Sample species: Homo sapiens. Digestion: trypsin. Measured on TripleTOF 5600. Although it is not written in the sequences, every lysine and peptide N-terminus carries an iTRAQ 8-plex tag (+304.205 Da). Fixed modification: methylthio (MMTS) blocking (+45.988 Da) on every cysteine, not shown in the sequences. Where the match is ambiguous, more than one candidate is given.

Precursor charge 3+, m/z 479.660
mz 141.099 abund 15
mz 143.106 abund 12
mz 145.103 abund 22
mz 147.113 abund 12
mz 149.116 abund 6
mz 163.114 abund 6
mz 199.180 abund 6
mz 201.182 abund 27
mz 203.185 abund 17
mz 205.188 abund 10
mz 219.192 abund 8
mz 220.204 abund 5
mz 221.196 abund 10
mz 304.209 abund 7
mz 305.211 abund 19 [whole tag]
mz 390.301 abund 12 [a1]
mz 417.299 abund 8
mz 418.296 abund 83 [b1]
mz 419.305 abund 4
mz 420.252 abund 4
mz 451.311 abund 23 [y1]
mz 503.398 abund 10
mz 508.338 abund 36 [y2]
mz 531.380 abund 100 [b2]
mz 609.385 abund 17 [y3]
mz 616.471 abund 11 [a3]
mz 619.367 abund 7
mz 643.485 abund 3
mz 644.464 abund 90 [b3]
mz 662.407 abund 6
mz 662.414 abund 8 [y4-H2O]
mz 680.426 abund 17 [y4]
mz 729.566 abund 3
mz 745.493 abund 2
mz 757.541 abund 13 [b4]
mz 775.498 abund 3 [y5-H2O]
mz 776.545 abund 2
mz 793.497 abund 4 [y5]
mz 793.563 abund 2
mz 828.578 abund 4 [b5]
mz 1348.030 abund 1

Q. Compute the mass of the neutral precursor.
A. The expression (m/z − 1.00728) × 3 evaluates to 1435.958 Da.

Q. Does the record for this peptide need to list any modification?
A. No modifications to list.

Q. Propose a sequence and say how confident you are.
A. LLLIATGK (99%)

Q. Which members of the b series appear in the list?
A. b1, b2, b3, b4 and b5.